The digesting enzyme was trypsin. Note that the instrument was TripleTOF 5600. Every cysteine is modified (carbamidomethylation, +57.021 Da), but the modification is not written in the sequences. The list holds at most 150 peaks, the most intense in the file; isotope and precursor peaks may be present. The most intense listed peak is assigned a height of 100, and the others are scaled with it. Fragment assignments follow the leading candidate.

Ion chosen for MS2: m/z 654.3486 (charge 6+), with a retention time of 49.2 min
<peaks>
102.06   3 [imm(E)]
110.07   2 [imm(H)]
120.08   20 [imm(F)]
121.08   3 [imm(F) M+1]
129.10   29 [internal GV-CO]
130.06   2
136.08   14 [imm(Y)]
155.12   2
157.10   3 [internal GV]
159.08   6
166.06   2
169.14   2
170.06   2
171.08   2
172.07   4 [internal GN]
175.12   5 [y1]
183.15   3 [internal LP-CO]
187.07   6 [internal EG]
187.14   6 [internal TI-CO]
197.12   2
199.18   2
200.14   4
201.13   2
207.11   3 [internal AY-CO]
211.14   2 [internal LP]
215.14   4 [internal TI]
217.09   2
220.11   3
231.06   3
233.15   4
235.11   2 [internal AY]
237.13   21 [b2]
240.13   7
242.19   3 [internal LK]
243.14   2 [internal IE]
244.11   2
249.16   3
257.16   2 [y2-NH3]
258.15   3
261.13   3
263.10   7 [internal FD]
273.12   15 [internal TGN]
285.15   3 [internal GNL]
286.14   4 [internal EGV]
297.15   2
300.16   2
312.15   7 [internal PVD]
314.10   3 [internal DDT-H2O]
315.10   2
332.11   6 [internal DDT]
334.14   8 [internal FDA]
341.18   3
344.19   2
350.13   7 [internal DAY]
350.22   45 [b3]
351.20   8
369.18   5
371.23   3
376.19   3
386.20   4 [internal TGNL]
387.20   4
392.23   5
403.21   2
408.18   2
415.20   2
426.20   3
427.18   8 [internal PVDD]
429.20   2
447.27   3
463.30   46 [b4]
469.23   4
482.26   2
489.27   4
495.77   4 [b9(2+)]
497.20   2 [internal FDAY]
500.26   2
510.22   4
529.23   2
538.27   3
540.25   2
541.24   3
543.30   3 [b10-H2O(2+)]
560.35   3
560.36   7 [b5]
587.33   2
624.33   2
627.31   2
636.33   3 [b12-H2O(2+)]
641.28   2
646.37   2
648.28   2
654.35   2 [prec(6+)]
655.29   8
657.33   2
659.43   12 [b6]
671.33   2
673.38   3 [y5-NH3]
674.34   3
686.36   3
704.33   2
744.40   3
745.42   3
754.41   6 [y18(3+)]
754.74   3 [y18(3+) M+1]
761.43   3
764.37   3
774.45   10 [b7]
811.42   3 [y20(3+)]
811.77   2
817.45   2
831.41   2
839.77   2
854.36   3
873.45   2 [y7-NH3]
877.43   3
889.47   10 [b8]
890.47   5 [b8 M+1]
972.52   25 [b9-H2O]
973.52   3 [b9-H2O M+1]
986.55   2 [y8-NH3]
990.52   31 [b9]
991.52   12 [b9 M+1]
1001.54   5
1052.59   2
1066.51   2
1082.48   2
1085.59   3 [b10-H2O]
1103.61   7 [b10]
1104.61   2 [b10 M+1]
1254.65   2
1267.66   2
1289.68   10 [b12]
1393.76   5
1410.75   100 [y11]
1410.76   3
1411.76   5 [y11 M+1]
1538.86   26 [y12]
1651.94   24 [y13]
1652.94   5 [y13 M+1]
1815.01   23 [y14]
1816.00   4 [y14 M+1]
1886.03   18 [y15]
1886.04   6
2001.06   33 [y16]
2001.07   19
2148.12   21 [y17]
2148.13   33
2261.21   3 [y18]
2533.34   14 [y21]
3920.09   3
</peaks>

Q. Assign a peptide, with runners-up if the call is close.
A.
* VHILPVDDTIEGVTGNLFDAYLKPYFLEAYRPVR (prob. 99%)

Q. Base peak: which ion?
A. The ion y11 gives the peak at m/z 1410.75; it corresponds to the last 11 residues (PYFLEAYRPVR), charge 1+.